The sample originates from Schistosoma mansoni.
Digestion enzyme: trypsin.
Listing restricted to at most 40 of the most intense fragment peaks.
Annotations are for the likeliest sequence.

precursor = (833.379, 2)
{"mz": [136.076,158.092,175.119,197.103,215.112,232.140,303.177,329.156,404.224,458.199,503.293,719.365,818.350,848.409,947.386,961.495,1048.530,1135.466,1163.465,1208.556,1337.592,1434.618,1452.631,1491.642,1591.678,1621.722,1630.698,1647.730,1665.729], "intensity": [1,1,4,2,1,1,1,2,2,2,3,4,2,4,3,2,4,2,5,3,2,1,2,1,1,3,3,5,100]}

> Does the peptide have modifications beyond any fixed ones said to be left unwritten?
Modified: yes (carbamidomethylation on C5).

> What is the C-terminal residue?
R = arginine.

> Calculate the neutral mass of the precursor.
Neutral mass: 1664.743 Da; formula: (m/z − 1.00728) × 2.

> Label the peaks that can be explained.
- 175.119: y1 +R
- 232.140: y2 +G
- 303.177: y3 +A
- 404.224: y4 +T
- 503.293: y5 +V
- 719.365: y7 +SE
- 848.409: y8 +E
- 961.495: y9 +I
- 1048.530: y10 +S
- 1208.556: y11 +C(+57.02)
- 1337.592: y12 +E
- 1452.631: y13 +D
- 329.156: b3 +GRD
- 458.199: b4 +E
- 818.350: b7 +C(+57.02)SI
- 947.386: b8 +E
- 1163.465: b10 +SE
- 1434.618: b13 +VTA
- 1491.642: b14 +G
- 158.092: y1-NH3
- 215.112: y2-NH3
- 197.103: b2-NH3
- 1135.466: a10

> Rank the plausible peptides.
GRDEC(+57.02)SIESEVTAGR (confidence 0.99)

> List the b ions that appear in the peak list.
b3, b4, b7, b8, b10, b13 and b14.

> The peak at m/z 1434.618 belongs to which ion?
m/z 1434.618, ion b13, the first 13 residues (GRDECSIESEVTA), charge 1+.

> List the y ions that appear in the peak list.
y1, y2, y3, y4, y5, y7, y8, y9, y10, y11, y12 and y13.